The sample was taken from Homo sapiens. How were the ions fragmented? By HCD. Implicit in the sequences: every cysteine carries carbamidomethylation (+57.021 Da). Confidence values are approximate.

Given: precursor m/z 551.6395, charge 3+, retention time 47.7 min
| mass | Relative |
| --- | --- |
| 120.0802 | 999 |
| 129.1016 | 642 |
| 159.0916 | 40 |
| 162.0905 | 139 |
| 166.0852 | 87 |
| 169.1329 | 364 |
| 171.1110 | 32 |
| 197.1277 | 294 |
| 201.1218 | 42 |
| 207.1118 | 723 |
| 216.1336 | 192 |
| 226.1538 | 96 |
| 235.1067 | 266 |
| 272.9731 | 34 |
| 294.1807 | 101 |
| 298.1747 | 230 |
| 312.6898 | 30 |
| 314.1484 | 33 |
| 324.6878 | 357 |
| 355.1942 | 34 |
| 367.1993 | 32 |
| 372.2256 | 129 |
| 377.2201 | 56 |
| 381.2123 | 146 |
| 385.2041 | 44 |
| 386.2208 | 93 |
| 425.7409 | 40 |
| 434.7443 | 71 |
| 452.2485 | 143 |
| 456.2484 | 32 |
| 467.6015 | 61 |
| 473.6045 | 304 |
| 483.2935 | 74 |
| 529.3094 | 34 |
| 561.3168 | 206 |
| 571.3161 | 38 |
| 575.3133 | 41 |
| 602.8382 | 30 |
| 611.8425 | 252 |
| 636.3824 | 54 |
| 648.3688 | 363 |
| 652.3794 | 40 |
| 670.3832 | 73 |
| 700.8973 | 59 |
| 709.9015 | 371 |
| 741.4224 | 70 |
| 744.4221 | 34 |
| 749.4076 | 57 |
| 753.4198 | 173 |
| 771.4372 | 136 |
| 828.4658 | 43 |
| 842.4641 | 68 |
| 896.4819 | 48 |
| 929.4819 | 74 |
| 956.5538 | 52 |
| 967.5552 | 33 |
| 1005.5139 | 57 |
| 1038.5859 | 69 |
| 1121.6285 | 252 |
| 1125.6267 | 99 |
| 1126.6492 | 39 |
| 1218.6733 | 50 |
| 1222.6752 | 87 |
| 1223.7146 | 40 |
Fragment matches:
y(1) 166.0852
y(2) 294.1807
y(3) 381.2123
y(4) 452.2485
y(6) 648.3688
y(6)^2 324.6878
y(7) 749.4076
y(8) 896.4819
y(10) 1121.6285
y(10)^2 561.3168
y(11) 1222.6752
y(11)^2 611.8425
y(13)^2 709.9015
y(13)^3 473.6045
y(14)^2 753.4198
b(2) 235.1067
b(14)^2 744.4221
y(11)-H2O^2 602.8382
y(12)-H2O^2 652.3794
y(13)-H2O^2 700.8973
b(3)-H2O 314.1484
a(2) 207.1118
internal PV-CO 169.1329
internal VA 171.1110
internal PV 197.1277
internal VT 201.1218
internal SK 216.1336
internal PK 226.1538
internal PVT 298.1747
internal PVAS 355.1942
internal SPVT 385.2041
internal PVASK 483.2935
F immonium 120.0802
Potential peptides:
* FSPVTPKFTPVASKF	high
PTMs: none
Elemental formula: C81H121N17O20
Calculated mass: 1651.8974 Da
Intensity explained: 73%
Precursor neutral mass: 1651.897 Da
Residues whose order the peaks leave open: P3-V4, P6-K7, P10-V11